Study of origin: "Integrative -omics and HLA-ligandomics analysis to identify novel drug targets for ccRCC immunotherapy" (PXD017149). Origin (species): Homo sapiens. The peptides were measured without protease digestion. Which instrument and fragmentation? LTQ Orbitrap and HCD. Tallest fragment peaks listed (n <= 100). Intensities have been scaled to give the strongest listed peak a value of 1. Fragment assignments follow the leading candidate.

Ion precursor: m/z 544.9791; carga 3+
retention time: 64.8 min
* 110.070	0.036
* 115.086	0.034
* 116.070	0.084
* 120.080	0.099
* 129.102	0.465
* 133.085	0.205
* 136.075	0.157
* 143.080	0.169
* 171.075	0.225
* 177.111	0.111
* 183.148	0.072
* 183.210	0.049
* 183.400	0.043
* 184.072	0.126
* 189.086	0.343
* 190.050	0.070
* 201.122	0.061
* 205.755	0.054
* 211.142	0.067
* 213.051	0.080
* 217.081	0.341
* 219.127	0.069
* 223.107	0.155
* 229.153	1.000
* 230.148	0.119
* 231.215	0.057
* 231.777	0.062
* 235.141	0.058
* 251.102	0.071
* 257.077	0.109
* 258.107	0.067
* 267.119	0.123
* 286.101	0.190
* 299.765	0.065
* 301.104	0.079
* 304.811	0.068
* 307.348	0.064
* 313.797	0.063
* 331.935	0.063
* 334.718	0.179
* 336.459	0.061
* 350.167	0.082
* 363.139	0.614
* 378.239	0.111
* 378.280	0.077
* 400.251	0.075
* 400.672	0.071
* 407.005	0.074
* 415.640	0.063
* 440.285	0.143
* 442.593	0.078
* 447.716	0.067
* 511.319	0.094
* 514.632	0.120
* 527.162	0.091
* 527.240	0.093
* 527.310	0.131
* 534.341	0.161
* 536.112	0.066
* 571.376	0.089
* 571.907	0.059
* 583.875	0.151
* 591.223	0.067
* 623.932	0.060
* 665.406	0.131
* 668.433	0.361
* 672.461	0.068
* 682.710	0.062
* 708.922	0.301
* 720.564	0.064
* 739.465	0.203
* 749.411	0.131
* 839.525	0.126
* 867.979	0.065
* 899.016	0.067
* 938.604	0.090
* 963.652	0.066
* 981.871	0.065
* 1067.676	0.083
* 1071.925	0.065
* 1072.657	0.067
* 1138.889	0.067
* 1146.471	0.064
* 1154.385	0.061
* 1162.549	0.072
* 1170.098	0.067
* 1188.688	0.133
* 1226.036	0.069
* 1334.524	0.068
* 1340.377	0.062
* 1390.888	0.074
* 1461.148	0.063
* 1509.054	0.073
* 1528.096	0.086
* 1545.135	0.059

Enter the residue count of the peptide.
Its length is 15 residues.

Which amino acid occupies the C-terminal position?
Leucine or isoleucine, written L/I.

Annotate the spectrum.
229.153 y2 +PL; 571.376 y5 +LTK; 668.433 y6 +P; 334.718 y6^2; 739.465 y7 +A; 1067.676 y10 +SLK; 534.341 y10^2; 583.875 y11^2 +V; 665.406 y12^2 +Y; 708.922 y13^2 +S; 217.081 b2 +DT; 211.142 y2-H2O; 440.285 y4-H2O; 286.101 b3-H2O; 189.086 a2; 350.167 internal SYV; 400.251 internal SLKA; 136.075 imm(Y)

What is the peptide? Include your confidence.
DTSYVSLKAPLTKPL
Match confidence: 99%

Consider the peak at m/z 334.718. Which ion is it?
The peak at m/z 334.718 is the ion y6^2, which here means the last 6 residues (PLTKPL), charge 2+.